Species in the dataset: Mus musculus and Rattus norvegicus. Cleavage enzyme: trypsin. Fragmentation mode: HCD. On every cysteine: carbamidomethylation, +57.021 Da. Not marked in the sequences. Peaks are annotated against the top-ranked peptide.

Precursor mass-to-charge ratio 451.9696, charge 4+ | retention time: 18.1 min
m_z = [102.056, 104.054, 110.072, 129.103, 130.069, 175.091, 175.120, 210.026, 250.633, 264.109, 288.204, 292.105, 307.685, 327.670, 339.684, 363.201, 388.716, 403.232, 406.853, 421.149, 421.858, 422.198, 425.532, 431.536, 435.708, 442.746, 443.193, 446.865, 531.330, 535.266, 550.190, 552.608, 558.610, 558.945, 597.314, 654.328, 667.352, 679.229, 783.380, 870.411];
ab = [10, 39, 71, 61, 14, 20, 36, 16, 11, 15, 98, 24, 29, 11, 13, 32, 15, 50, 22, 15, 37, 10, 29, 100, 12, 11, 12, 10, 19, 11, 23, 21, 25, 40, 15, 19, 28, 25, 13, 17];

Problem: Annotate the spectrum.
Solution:
175.120 → y(1) +R
363.201 → y(3) +TS
250.633 → y(4)++ +H
597.314 → y(5) +P
654.328 → y(6) +G
327.670 → y(6)++
783.380 → y(7) +E
870.411 → y(8) +S
435.708 → y(8)++
558.610 → y(15)+++
175.091 → a(2)
102.056 → immonium E
104.054 → immonium M
110.072 → immonium H
558.945 → y(15)+++ iso1

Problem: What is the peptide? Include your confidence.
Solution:
1. MAVRPQDHSEGPHTSR: high, 99%

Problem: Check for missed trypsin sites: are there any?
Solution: Missed cleavages: none.

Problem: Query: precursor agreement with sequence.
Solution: The error is +3.2 ppm relative to the theoretical m/z of 451.9681.

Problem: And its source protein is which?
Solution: Receptor-type tyrosine-protein phosphatase N2 (Ptprn2, Q63475, Rattus norvegicus), residues 663 to 678.